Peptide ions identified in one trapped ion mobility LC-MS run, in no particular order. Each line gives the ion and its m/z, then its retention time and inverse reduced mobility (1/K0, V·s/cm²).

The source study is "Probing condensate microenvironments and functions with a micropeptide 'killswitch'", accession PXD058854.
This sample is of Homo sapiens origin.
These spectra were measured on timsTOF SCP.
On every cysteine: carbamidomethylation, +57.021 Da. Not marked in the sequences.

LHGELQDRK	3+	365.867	10.9	0.685
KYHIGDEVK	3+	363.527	13.6	0.728
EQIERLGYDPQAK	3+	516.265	22.2	0.799
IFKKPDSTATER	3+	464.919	12.4	0.788
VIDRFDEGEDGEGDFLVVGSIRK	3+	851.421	40.4	1.067
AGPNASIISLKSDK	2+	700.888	26.4	1.015
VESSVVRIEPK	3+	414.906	20.6	0.786
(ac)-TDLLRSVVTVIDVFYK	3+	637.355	65.5	0.886
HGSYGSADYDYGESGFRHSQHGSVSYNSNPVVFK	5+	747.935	29.2	0.955
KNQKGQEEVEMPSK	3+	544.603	13.0	0.814
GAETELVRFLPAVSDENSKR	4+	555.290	41.7	0.857
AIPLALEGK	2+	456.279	32.1	0.784
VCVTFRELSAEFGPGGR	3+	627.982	42.2	0.805
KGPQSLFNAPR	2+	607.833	24.7	0.954
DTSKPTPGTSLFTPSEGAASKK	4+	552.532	25.9	0.844
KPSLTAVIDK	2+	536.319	24.3	0.843
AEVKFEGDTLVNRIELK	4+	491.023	38.5	0.810
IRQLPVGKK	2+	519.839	13.1	0.848
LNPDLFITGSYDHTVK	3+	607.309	40.8	0.924
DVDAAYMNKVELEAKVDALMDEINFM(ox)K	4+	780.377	57.8	0.989
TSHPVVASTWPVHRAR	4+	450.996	20.0	0.760
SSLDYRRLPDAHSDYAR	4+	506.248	22.8	0.816
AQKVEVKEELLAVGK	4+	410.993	27.8	0.737
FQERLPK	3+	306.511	16.8	0.660
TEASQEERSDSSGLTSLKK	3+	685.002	15.9	0.928
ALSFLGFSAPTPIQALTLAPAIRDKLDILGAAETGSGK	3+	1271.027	63.0	1.236
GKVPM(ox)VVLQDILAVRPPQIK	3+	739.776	50.7	0.987
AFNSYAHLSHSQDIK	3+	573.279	21.0	0.840
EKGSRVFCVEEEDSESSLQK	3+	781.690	23.8	0.941
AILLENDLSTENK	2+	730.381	34.5	1.017